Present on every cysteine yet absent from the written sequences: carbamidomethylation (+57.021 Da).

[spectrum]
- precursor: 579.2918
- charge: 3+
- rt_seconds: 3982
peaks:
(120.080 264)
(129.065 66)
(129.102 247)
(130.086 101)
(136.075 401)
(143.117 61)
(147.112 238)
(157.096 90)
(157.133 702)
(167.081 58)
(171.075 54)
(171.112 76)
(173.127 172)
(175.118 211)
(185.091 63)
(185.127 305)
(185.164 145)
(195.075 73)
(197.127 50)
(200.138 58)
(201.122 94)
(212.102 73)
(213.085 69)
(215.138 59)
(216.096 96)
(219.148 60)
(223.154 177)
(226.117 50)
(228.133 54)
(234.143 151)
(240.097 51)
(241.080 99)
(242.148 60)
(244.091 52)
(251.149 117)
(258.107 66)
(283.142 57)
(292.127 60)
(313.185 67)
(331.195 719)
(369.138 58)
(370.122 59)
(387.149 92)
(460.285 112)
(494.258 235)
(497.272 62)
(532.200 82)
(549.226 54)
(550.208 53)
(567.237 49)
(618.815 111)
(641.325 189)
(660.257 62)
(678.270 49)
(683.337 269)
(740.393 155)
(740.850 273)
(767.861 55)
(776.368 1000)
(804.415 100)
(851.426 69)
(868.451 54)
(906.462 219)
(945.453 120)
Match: ALADENEYVRDTALR
Confidence: confident, 99%
Molecular formula: C73H118N22O27 | Theoretical neutral mass: 1734.8537 Da | Mass error: -0.1 ppm | Share of listed intensity explained: 38% | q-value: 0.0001 | Protein: GCN1 activator of EIF2AK4 (GCN1, A0A671VTA2) | Location: 1773-1787 | Protein's organism: Sparus aurata | Order taken from the database: A1-L2, N6-E7, Y8-D11, T12-L14
Explained peaks: 175.118 (y1); 460.285 (y4); 497.272 (y8++); 618.815 (y10++); 683.337 (y11++); 740.850 (y12++); 776.368 (y13++); 185.127 (b2); 767.861 (y13-NH3++); 157.133 (a2); 136.075 (imm. Y)
Probable co-eluting peptide: QEEYQTSQVFYPSK (3+, m/z 578.61): 147.112 (y1); 234.143 (y2); 258.107 (b2); 331.195 (y3); 387.149 (b3); 494.258 (y4); 550.208 (b4); 641.325 (y5); 678.270 (b5); 740.393 (y6); 868.451 (y7)

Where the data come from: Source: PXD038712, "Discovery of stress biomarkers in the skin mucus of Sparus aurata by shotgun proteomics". Sample: Sparus aurata. Sample details: material: skin mucus; treatment: hypoxia. Protein digestion was performed with trypsin. Spectra were acquired on Q Exactive.